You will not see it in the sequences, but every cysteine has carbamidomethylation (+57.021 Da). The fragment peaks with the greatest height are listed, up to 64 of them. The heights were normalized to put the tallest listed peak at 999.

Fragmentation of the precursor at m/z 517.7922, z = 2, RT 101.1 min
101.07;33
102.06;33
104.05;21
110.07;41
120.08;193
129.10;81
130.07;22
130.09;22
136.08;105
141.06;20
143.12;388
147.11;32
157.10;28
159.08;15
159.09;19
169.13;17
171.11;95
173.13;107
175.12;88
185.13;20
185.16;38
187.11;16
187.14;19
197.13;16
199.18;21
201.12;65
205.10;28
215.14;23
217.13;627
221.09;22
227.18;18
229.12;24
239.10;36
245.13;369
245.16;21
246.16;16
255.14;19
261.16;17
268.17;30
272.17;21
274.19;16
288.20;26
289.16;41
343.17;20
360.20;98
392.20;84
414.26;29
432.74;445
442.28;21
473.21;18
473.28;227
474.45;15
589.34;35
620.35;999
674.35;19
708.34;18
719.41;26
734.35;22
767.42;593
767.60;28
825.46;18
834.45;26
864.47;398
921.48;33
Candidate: GIPFFINAR
Match confidence: very high
Modifications: none
Molecular formula: C50H75N13O11
Theoretical neutral mass: 1033.5709 Da
Bond coverage: 7 of 8
Explained peaks:
- 120.08: Imm-F
- 143.12: a2
- 171.11: b2
- 175.12: y1
- 217.13: PF-CO internal
- 245.13: PF internal
- 246.16: y2
- 261.16: FI internal
- 268.17: b3
- 343.17: y3-NH3
- 360.20: y3
- 392.20: PFF internal
- 432.74: y7++
- 473.28: y4
- 620.35: y5
- 767.42: y6
- 864.47: y7

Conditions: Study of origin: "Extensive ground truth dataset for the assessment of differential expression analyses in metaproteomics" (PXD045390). enzyme=trypsin. Data were collected with HCD fragmentation on Orbitrap Exploris 480.